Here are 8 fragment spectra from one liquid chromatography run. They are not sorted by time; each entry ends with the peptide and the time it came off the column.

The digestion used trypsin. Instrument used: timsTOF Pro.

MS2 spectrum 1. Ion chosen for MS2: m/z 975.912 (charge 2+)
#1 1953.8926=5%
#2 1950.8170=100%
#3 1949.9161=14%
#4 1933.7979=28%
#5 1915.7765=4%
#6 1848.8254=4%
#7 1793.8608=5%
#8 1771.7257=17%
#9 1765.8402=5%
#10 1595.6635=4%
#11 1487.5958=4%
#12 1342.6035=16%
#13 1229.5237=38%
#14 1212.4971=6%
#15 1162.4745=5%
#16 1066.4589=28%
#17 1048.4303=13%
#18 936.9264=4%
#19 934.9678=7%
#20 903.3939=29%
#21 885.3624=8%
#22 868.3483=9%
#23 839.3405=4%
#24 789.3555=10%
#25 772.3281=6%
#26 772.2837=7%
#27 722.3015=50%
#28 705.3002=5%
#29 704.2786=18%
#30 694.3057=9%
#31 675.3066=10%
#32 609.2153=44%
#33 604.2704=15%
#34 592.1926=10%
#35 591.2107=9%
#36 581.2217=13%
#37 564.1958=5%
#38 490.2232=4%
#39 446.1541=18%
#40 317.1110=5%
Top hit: SNDEYIYYNNANNNDK
Confidence in the match: 99%
Fragment annotation:
#1 1953.8926=5% ?
#2 1950.8170=100% prec
#3 1949.9161=14% ?
#4 1933.7979=28% ?
#5 1915.7765=4% ?
#6 1848.8254=4% ?
#7 1793.8608=5% ?
#8 1771.7257=17% ?
#9 1765.8402=5% ?
#10 1595.6635=4% ?
#11 1487.5958=4% ?
#12 1342.6035=16% y11
#13 1229.5237=38% y10
#14 1212.4971=6% y10-NH3
#15 1162.4745=5% b9
#16 1066.4589=28% y9
#17 1048.4303=13% b8
#18 936.9264=4% ?
#19 934.9678=7% ?
#20 903.3939=29% y8
#21 885.3624=8% b7
#22 868.3483=9% b7-NH3
#23 839.3405=4% ?
#24 789.3555=10% y7
#25 772.3281=6% y7-NH3
#26 772.2837=7% ?
#27 722.3015=50% b6
#28 705.3002=5% ?
#29 704.2786=18% ?
#30 694.3057=9% a6
#31 675.3066=10% y6
#32 609.2153=44% b5
#33 604.2704=15% y5
#34 592.1926=10% b5-NH3
#35 591.2107=9% b5-H2O
#36 581.2217=13% a5
#37 564.1958=5% ?
#38 490.2232=4% y4
#39 446.1541=18% b4
#40 317.1110=5% b3
tR = 15.6 min

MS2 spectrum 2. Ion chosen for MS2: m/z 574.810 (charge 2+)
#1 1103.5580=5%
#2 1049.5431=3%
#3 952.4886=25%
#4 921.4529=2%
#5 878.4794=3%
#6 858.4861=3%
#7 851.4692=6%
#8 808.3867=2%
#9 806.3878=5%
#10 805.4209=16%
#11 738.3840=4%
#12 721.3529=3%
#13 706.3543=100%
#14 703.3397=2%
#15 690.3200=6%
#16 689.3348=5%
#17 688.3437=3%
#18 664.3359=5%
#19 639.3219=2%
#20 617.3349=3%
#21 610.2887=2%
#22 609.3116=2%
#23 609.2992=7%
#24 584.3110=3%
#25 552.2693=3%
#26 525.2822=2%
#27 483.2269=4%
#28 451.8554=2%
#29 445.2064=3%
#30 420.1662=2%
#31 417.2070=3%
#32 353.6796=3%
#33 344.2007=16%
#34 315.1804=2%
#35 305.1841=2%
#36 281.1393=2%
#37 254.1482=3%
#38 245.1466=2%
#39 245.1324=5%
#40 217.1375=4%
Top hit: VPFVPGYVDR
Confidence in the match: 99%
Fragment annotation:
#1 1103.5580=5% ?
#2 1049.5431=3% y9
#3 952.4886=25% y8
#4 921.4529=2% ?
#5 878.4794=3% ?
#6 858.4861=3% ?
#7 851.4692=6% ?
#8 808.3867=2% ?
#9 806.3878=5% ?
#10 805.4209=16% y7
#11 738.3840=4% ?
#12 721.3529=3% ?
#13 706.3543=100% y6
#14 703.3397=2% ?
#15 690.3200=6% ?
#16 689.3348=5% ?
#17 688.3437=3% y6-H2O
#18 664.3359=5% ?
#19 639.3219=2% ?
#20 617.3349=3% ?
#21 610.2887=2% ?
#22 609.3116=2% ?
#23 609.2992=7% y5
#24 584.3110=3% ?
#25 552.2693=3% ?
#26 525.2822=2% ?
#27 483.2269=4% ?
#28 451.8554=2% ?
#29 445.2064=3% ?
#30 420.1662=2% ?
#31 417.2070=3% ?
#32 353.6796=3% y6^2+
#33 344.2007=16% b3
#34 315.1804=2% ?
#35 305.1841=2% ?
#36 281.1393=2% ?
#37 254.1482=3% int. VPG
#38 245.1466=2% ?
#39 245.1324=5% ?
#40 217.1375=4% ?
tR = 22.4 min

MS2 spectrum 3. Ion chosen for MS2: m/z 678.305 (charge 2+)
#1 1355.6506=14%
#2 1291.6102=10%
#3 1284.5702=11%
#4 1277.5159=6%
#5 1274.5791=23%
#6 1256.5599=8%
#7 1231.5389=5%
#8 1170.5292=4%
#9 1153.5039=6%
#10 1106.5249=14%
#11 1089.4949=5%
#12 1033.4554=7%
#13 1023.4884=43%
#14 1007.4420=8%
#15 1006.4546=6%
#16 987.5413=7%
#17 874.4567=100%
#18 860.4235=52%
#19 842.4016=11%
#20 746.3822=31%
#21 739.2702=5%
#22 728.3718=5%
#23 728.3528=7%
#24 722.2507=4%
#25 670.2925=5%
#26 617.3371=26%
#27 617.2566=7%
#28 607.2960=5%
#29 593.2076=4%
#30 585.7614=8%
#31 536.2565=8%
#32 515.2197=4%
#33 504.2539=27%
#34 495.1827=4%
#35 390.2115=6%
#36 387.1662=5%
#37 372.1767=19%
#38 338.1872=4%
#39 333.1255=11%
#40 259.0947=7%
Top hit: ANM[Oxidation]YNELNNTR
Confidence in the match: 99%
Fragment annotation:
#1 1355.6506=14% ?
#2 1291.6102=10% ?
#3 1284.5702=11% y10
#4 1277.5159=6% ?
#5 1274.5791=23% ?
#6 1256.5599=8% ?
#7 1231.5389=5% ?
#8 1170.5292=4% y9
#9 1153.5039=6% y9-NH3
#10 1106.5249=14% y9-CH4SO
#11 1089.4949=5% ?
#12 1033.4554=7% ?
#13 1023.4884=43% y8
#14 1007.4420=8% ?
#15 1006.4546=6% y8-NH3
#16 987.5413=7% ?
#17 874.4567=100% ?
#18 860.4235=52% y7
#19 842.4016=11% ?
#20 746.3822=31% y6
#21 739.2702=5% b6
#22 728.3718=5% y6-H2O
#23 728.3528=7% ?
#24 722.2507=4% b6-NH3
#25 670.2925=5% ?
#26 617.3371=26% y5
#27 617.2566=7% ?
#28 607.2960=5% ?
#29 593.2076=4% b5-NH3
#30 585.7614=8% y9^2+
#31 536.2565=8% ?
#32 515.2197=4% ?
#33 504.2539=27% y4
#34 495.1827=4% ?
#35 390.2115=6% y3
#36 387.1662=5% ?
#37 372.1767=19% ?
#38 338.1872=4% ?
#39 333.1255=11% b3
#40 259.0947=7% ?
tR = 9.9 min

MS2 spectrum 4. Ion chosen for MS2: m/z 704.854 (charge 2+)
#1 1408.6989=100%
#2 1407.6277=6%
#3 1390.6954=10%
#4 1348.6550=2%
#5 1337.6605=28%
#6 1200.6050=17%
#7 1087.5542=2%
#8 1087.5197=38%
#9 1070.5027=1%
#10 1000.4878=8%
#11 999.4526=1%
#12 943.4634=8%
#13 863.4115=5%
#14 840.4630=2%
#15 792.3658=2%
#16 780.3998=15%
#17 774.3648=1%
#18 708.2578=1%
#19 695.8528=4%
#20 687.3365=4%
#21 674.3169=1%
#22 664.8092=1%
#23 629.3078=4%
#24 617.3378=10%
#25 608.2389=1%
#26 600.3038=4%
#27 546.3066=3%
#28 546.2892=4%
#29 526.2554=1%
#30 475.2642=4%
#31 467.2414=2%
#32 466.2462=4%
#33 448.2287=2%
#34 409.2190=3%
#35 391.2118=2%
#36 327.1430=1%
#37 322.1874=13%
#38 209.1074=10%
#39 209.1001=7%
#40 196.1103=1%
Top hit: AHISGYYAATAQR
Confidence in the match: 99%
Fragment annotation:
#1 1408.6989=100% prec
#2 1407.6277=6% ?
#3 1390.6954=10% ?
#4 1348.6550=2% ?
#5 1337.6605=28% y12
#6 1200.6050=17% y11
#7 1087.5542=2% ?
#8 1087.5197=38% y10
#9 1070.5027=1% y10-NH3
#10 1000.4878=8% y9
#11 999.4526=1% ?
#12 943.4634=8% y8
#13 863.4115=5% b8
#14 840.4630=2% ?
#15 792.3658=2% b7
#16 780.3998=15% y7
#17 774.3648=1% b7-H2O
#18 708.2578=1% ?
#19 695.8528=4% prec-H2O^2+
#20 687.3365=4% ?
#21 674.3169=1% ?
#22 664.8092=1% ?
#23 629.3078=4% b6
#24 617.3378=10% y6
#25 608.2389=1% ?
#26 600.3038=4% y6-NH3
#27 546.3066=3% y5
#28 546.2892=4% ?
#29 526.2554=1% ?
#30 475.2642=4% y4
#31 467.2414=2% ?
#32 466.2462=4% b5
#33 448.2287=2% b5-H2O
#34 409.2190=3% b4
#35 391.2118=2% b4-H2O
#36 327.1430=1% ?
#37 322.1874=13% b3
#38 209.1074=10% ?
#39 209.1001=7% b2
#40 196.1103=1% ?
tR = 10.2 min

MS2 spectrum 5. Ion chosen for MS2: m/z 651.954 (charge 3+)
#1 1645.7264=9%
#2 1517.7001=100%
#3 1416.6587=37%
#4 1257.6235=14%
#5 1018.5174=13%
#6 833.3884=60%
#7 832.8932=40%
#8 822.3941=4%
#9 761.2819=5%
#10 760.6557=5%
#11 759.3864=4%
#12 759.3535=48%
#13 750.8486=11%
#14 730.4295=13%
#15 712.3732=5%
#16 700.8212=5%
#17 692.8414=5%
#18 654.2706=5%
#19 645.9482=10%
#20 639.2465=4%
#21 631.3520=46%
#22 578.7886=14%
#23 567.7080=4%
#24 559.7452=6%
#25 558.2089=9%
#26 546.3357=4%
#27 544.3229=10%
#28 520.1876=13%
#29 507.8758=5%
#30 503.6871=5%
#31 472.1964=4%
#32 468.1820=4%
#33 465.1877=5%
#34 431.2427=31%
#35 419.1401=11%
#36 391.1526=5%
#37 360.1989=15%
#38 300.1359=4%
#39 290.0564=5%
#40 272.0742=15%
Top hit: EC[Carbamidomethyl]FTC[Carbamidomethyl]THC[Carbamidomethyl]QVSLAGQR
Confidence in the match: 99%
Fragment annotation:
#1 1645.7264=9% ?
#2 1517.7001=100% y13
#3 1416.6587=37% y12
#4 1257.6235=14% ?
#5 1018.5174=13% y9
#6 833.3884=60% y14^2+ 13C
#7 832.8932=40% y14^2+
#8 822.3941=4% ?
#9 761.2819=5% ?
#10 760.6557=5% ?
#11 759.3864=4% ?
#12 759.3535=48% y13^2+
#13 750.8486=11% y13-NH3^2+
#14 730.4295=13% y7
#15 712.3732=5% ?
#16 700.8212=5% ?
#17 692.8414=5% ?
#18 654.2706=5% ?
#19 645.9482=10% prec-H2O^3+
#20 639.2465=4% ?
#21 631.3520=46% y6
#22 578.7886=14% ?
#23 567.7080=4% ?
#24 559.7452=6% ?
#25 558.2089=9% ?
#26 546.3357=4% ?
#27 544.3229=10% y5
#28 520.1876=13% b4-H2O
#29 507.8758=5% ?
#30 503.6871=5% ?
#31 472.1964=4% ?
#32 468.1820=4% ?
#33 465.1877=5% ?
#34 431.2427=31% y4
#35 419.1401=11% b3-H2O
#36 391.1526=5% ?
#37 360.1989=15% y3
#38 300.1359=4% ?
#39 290.0564=5% ?
#40 272.0742=15% b2-H2O
tR = 14.5 min

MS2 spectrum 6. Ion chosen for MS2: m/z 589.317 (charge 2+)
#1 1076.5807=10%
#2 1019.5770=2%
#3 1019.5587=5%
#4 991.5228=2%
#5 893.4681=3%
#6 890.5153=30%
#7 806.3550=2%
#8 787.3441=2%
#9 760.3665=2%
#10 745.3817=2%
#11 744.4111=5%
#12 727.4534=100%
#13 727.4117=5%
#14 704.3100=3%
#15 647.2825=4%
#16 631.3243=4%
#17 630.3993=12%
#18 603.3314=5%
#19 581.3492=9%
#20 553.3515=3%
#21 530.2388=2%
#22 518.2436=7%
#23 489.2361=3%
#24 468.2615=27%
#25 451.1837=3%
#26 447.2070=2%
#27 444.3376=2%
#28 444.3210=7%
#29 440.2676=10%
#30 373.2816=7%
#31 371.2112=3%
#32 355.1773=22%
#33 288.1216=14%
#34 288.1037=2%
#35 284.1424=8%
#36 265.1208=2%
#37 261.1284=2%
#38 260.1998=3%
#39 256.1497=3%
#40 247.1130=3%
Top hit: TGEYPWAIIK
Confidence in the match: 99%
Fragment annotation:
#1 1076.5807=10% y9
#2 1019.5770=2% ?
#3 1019.5587=5% y8
#4 991.5228=2% ?
#5 893.4681=3% ?
#6 890.5153=30% y7
#7 806.3550=2% ?
#8 787.3441=2% b7-H2O
#9 760.3665=2% ?
#10 745.3817=2% ?
#11 744.4111=5% ?
#12 727.4534=100% y6
#13 727.4117=5% ?
#14 704.3100=3% ?
#15 647.2825=4% ?
#16 631.3243=4% ?
#17 630.3993=12% y5
#18 603.3314=5% ?
#19 581.3492=9% int. PWAII
#20 553.3515=3% ?
#21 530.2388=2% ?
#22 518.2436=7% int. YPWA
#23 489.2361=3% ?
#24 468.2615=27% int. PWAI
#25 451.1837=3% b4
#26 447.2070=2% int. YPW
#27 444.3376=2% ?
#28 444.3210=7% y4
#29 440.2676=10% ?
#30 373.2816=7% y3
#31 371.2112=3% int. WAI
#32 355.1773=22% int. PWA
#33 288.1216=14% b3
#34 288.1037=2% ?
#35 284.1424=8% int. PW
#36 265.1208=2% ?
#37 261.1284=2% ?
#38 260.1998=3% y2
#39 256.1497=3% ?
#40 247.1130=3% ?
tR = 26.4 min

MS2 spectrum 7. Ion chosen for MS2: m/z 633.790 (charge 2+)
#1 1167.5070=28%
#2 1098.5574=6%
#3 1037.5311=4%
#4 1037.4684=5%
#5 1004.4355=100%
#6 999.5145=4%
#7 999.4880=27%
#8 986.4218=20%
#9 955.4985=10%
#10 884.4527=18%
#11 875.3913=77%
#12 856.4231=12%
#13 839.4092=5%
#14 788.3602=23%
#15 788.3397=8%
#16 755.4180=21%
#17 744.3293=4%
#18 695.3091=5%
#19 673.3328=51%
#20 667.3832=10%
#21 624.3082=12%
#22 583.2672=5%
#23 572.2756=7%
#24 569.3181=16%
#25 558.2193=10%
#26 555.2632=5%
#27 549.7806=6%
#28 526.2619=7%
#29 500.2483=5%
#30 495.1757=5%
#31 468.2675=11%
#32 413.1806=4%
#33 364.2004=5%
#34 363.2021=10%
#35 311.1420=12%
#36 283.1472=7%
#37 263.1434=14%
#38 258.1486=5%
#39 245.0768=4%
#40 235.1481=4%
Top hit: VYESDFYSTR
Confidence in the match: 99%
Fragment annotation:
#1 1167.5070=28% y9
#2 1098.5574=6% ?
#3 1037.5311=4% ?
#4 1037.4684=5% ?
#5 1004.4355=100% y8
#6 999.5145=4% ?
#7 999.4880=27% ?
#8 986.4218=20% y8-H2O
#9 955.4985=10% ?
#10 884.4527=18% ?
#11 875.3913=77% y7
#12 856.4231=12% ?
#13 839.4092=5% ?
#14 788.3602=23% y6
#15 788.3397=8% ?
#16 755.4180=21% ?
#17 744.3293=4% ?
#18 695.3091=5% ?
#19 673.3328=51% y5
#20 667.3832=10% ?
#21 624.3082=12% ?
#22 583.2672=5% ?
#23 572.2756=7% ?
#24 569.3181=16% ?
#25 558.2193=10% ?
#26 555.2632=5% ?
#27 549.7806=6% ?
#28 526.2619=7% y4
#29 500.2483=5% ?
#30 495.1757=5% int. YESD
#31 468.2675=11% ?
#32 413.1806=4% ?
#33 364.2004=5% ?
#34 363.2021=10% y3
#35 311.1420=12% int. FY
#36 283.1472=7% int. FY-CO
#37 263.1434=14% b2
#38 258.1486=5% ?
#39 245.0768=4% ?
#40 235.1481=4% a2
tR = 16.5 min

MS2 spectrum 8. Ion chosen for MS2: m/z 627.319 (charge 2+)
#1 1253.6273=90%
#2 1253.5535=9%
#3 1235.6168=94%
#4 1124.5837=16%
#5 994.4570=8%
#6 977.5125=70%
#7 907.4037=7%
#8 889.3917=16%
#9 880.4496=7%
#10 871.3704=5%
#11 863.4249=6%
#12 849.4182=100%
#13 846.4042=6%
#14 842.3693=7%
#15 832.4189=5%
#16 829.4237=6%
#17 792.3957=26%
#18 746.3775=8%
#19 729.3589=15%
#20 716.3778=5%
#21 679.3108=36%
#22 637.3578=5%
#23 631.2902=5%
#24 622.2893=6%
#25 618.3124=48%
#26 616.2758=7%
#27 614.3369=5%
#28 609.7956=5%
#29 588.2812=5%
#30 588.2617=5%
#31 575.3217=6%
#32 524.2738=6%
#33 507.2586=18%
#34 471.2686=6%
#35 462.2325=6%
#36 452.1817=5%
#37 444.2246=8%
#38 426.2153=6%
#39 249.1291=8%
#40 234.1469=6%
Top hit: EFKGLGDC[Carbamidomethyl]ISK
Confidence in the match: 99%
Fragment annotation:
#1 1253.6273=90% prec
#2 1253.5535=9% ?
#3 1235.6168=94% ?
#4 1124.5837=16% y10
#5 994.4570=8% ?
#6 977.5125=70% y9
#7 907.4037=7% b8
#8 889.3917=16% b8-H2O
#9 880.4496=7% ?
#10 871.3704=5% ?
#11 863.4249=6% ?
#12 849.4182=100% y8
#13 846.4042=6% ?
#14 842.3693=7% ?
#15 832.4189=5% ?
#16 829.4237=6% ?
#17 792.3957=26% y7
#18 746.3775=8% ?
#19 729.3589=15% b7-H2O
#20 716.3778=5% ?
#21 679.3108=36% y6
#22 637.3578=5% ?
#23 631.2902=5% ?
#24 622.2893=6% y5
#25 618.3124=48% prec-H2O^2+
#26 616.2758=7% ?
#27 614.3369=5% b6-H2O
#28 609.7956=5% ?
#29 588.2812=5% ?
#30 588.2617=5% ?
#31 575.3217=6% b5
#32 524.2738=6% ?
#33 507.2586=18% y4
#34 471.2686=6% ?
#35 462.2325=6% b4
#36 452.1817=5% ?
#37 444.2246=8% b4-H2O
#38 426.2153=6% ?
#39 249.1291=8% ?
#40 234.1469=6% y2
tR = 14.6 min